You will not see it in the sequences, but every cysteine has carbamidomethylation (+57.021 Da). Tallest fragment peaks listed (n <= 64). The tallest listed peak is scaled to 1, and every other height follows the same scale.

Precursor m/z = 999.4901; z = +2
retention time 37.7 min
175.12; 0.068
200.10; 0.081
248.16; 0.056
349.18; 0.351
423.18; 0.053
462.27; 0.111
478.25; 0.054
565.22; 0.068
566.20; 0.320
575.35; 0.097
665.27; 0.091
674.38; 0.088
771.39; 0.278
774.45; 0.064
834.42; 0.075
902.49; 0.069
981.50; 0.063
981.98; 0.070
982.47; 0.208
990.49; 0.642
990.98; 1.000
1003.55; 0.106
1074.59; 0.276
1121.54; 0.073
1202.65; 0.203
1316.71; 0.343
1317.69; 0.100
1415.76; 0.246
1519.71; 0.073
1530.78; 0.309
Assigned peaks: {"y1": 175.12, "y3": 349.18, "y4": 462.27, "y5": 575.35, "y7": 774.45, "y8": 902.49, "y9": 1003.55, "y10": 1074.59, "y11": 1202.65, "y12": 1316.71, "y13": 1415.76, "y14": 1530.78, "y15 2+": 834.42, "b2": 200.10, "b5-H2O": 565.22, "b5-NH3": 566.20, "b6-NH3": 665.27, "b14-NH3": 1519.71, "precursor-H2O 2+": 990.49, "precursor-NH3 2+": 990.98}
Peptide call: QAMHDVNQATQQALISSR, 99%
Elemental formula: C81H136N28O29S; Theoretical neutral mass: 1996.9749 Da; Precursor mass error: -4.6 ppm; Matched intensity: 81%; Backbone bonds with an ion: 14 of 17; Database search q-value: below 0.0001; Taxon: Myxococcus xanthus; Measured neutral mass: 1996.966 Da

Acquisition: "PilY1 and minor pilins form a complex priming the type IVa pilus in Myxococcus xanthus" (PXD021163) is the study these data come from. Sample from Myxococcus xanthus DK 1622. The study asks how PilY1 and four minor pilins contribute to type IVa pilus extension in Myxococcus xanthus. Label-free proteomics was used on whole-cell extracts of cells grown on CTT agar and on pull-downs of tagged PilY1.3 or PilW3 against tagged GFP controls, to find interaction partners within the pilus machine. The sample: strain: DK1622 derivative. Enzymatic digestion was performed using trypsin. MS/MS acquired on Q Exactive.